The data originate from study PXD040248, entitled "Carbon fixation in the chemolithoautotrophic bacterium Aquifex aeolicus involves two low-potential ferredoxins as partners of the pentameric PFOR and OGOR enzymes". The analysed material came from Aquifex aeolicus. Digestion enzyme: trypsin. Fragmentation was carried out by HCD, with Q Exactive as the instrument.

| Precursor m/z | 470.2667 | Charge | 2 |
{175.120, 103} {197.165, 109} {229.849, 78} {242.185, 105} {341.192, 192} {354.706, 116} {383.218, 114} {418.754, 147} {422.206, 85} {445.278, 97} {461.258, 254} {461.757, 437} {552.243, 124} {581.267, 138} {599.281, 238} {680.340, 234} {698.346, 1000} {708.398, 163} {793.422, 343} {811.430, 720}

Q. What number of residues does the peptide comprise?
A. The peptide has 8 residues.

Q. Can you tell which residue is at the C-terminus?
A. Lysine, written K.

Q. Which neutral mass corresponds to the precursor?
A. That works out to 938.519 Da: (m/z − 1.00728) × 2.

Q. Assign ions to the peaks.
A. y3 341.192, y5 599.281, y6 698.346, y7 811.430, b2 242.185, b7 793.422, y5-H2O 581.267, y6-H2O 680.340, p-H2O++ 461.258, p-NH3++ 461.757

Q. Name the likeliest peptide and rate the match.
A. KLVEEGHK (confident, 99%)